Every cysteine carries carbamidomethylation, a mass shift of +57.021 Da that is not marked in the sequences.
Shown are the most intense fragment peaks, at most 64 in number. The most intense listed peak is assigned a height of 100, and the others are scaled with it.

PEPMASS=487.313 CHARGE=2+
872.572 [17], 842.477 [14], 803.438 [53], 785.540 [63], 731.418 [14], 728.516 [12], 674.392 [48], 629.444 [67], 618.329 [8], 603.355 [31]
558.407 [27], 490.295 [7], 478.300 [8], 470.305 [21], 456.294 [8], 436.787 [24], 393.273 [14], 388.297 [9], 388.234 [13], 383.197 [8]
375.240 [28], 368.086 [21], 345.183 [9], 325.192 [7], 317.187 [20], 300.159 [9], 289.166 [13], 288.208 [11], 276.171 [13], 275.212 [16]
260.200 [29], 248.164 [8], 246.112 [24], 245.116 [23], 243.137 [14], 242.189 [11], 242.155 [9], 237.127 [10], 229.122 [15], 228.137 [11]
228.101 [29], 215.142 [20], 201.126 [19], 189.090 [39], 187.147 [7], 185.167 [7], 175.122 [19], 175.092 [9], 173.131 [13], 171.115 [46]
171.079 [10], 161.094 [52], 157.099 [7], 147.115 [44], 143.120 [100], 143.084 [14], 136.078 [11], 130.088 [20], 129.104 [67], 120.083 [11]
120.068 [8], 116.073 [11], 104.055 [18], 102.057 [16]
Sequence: TSGVAGLLKK
Match probability: 0.99
Molecular formula: C43H80N12O13
Explained intensity: 43%
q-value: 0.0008
Species: Brochothrix thermosphacta
Precursor neutral mass: 972.611 Da
Termini: one end was not made by the enzyme
Peak annotations:
m/z 129.10: y1-H2O+
m/z 130.09: y1-NH3+
m/z 147.12: y1+
m/z 161.09: a2+
m/z 171.08: b2-H2O+
m/z 189.09: b2+
m/z 228.10: b3-H2O+
m/z 228.14: int GVA
m/z 242.16: int AGL
m/z 246.11: b3+
m/z 275.21: y2+
m/z 317.19: a4+
m/z 345.18: b4+
m/z 388.30: y3+
m/z 393.27: y8++
m/z 436.79: y9++
m/z 558.41: y5+
m/z 629.44: y6+
m/z 728.52: y7+
m/z 785.54: y8+
m/z 872.57: y9+

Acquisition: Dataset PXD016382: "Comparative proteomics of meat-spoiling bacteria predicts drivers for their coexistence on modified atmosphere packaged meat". The sample: material: bacterial cells; medium: meat simulation medium; time: exponential growth phase. Digestion was done with trypsin. Measured on Q Exactive HF-X (HCD).